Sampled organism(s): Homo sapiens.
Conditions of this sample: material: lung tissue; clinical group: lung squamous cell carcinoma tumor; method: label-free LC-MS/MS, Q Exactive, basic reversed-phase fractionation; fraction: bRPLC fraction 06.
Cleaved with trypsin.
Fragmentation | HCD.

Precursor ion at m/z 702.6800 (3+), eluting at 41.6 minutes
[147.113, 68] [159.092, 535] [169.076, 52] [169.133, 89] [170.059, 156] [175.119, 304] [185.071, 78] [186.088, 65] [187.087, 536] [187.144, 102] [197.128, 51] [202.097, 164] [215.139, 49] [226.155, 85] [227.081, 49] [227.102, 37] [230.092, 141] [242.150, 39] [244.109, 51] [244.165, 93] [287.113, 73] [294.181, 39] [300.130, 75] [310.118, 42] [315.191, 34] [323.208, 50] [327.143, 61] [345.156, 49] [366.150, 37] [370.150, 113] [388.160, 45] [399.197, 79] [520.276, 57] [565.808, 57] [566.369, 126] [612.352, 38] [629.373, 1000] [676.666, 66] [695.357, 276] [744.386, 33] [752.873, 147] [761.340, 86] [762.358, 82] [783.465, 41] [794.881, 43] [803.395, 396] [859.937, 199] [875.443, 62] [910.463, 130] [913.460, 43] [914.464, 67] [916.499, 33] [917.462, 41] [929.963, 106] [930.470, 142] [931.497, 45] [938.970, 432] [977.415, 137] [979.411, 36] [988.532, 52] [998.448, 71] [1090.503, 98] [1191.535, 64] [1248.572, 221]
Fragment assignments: 159.092 (imm. W), 175.119 (y1), 187.144 (int(TL-CO)), 197.128 (int(TL-H2O)), 202.097 (a1), 215.139 (int(TL)), 230.092 (b1), 287.113 (b2), 315.191 (y5++), 370.150 (b3-H2O), 388.160 (b3), 565.808 (y9++), 612.352 (y5-NH3), 629.373 (y5), 695.357 (y11++), 752.873 (y12++), 794.881 (y13-NH3++), 803.395 (y13++), 859.937 (y14++), 910.463 (y15++), 929.963 (y16-H2O++), 930.470 (y16-H2O++ M+1), 938.970 (y16++)
Peptide: (+43.01)-WGTLTDC(+57.02)VVMRDPQTKR
Conf.: near certain, 98%
Not ruled out: none found
PTMs: carbamylation on the N-terminus and carbamidomethylation on C7
Elemental formula: C88H144N28O28S2
Bonds covered: 9 of 16
Protein: Heterogeneous nuclear ribonucleoprotein A3 (HNRNPA3, P51991)
Measured neutral mass: 2105.018 Da
Order taken from the database: C7-V8, V9-D12, P13-K16